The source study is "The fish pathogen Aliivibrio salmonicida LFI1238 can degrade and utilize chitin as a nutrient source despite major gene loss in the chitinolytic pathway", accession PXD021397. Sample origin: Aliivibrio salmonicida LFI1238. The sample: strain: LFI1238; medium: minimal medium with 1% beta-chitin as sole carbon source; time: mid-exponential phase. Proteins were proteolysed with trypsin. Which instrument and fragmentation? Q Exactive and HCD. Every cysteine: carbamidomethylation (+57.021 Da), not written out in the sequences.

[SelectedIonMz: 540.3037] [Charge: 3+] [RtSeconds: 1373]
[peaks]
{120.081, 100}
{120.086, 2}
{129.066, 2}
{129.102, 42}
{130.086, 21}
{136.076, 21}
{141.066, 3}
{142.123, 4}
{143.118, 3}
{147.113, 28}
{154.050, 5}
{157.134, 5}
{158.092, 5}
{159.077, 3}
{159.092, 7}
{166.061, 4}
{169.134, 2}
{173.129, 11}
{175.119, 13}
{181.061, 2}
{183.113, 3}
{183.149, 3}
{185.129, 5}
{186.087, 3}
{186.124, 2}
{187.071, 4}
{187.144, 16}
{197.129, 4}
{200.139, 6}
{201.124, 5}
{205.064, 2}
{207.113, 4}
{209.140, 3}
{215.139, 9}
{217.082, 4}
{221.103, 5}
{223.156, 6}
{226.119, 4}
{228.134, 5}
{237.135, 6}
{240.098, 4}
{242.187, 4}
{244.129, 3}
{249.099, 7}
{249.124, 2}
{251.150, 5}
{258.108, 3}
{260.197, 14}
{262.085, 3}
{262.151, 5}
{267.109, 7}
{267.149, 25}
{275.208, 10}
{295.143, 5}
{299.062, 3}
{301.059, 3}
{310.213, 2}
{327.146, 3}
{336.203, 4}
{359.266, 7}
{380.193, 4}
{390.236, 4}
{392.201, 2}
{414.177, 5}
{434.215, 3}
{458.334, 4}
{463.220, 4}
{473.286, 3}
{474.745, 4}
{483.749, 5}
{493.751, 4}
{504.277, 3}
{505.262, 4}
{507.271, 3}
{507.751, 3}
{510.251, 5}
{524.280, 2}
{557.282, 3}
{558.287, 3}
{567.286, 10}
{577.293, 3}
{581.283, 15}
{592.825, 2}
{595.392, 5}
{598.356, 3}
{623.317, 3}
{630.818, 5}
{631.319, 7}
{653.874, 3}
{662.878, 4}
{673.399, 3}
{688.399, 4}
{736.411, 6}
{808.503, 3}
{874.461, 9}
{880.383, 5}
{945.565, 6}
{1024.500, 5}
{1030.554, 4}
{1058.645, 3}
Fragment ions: 147.11 (y1+); 260.20 (y2+); 359.27 (y3+); 458.33 (y4+); 595.39 (y5+); 808.50 (y7+); 945.57 (y8+); 473.29 (y8++); 1058.65 (y9+); 598.36 (y10++); 662.88 (y11++); 736.41 (y12++); 295.14 (b2+); 463.22 (b7++); 1024.50 (b8+); 581.28 (b9++); 630.82 (b10++); 129.10 (y1-H2O+); 130.09 (y1-NH3+); 242.19 (y2-H2O+); 653.87 (y11-H2O++); 267.15 (a2+); 336.20 (internal VHV); 380.19 (internal EHI); 414.18 (internal FEH); 120.08 (immonium F); 631.32 (b10++ 13C)
Call: FFEHIHNVHVVLK
Match confidence: 0.90
Mods: none | Molecular formula: C78H115N21O17 | Precursor mass error: +7.0 ppm | Intensity explained: 50% | Source protein: Ribosome hibernation promoting factor (VSAL_I0497, B6EMA1) | Protein positions: 30-42 | Residues the ladder does not order: none